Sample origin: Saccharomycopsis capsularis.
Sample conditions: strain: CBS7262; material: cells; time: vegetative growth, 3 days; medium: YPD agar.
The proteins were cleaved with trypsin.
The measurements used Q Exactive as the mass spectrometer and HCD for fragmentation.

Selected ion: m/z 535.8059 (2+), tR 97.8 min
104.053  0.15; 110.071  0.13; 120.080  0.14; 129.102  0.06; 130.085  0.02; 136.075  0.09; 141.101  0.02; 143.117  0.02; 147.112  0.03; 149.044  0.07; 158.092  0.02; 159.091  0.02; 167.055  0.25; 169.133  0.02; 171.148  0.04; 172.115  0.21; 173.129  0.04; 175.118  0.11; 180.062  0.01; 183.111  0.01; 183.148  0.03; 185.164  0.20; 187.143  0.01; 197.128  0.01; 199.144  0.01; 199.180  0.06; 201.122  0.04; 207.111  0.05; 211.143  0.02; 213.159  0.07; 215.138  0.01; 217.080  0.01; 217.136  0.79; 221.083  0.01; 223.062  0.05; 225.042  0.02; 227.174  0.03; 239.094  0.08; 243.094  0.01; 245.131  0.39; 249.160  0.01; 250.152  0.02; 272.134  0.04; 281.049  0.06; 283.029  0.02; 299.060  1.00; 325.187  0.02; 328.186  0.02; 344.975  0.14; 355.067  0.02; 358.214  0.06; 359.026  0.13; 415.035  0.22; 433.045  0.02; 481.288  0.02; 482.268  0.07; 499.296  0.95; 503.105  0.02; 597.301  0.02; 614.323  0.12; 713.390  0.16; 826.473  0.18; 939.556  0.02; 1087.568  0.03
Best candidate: MLIVDPLNR
Certainty: almost certain
Modifications: none | Elemental formula: C47H83N13O13S | Monoisotopic mass: 1069.5954 Da | Intensity explained: 53% | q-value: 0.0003 | Source protein: Carbon catabolite-derepressing protein kinase (DASC09_000790, A0AAV5QDF7) | Position in protein: 272-280 | Residues the ladder does not order: P6-N8
Annotated peaks:
imm(M) 104.053
y(1)-NH3 158.092
y(1) 175.118
PL-CO internal 183.148
IV-CO internal 185.164
LI-CO internal 199.180
PL internal 211.143
IV internal 213.159
a(2) 217.136
LI internal 227.174
b(2) 245.131
y(4)++ 250.152
y(2)-NH3 272.134
PLN internal 325.187
IVD internal 328.186
b(3) 358.214
y(4)-H2O 481.288
y(4)-NH3 482.268
y(4) 499.296
y(5)-NH3 597.301
y(5) 614.323
y(6) 713.390
y(7) 826.473
y(8) 939.556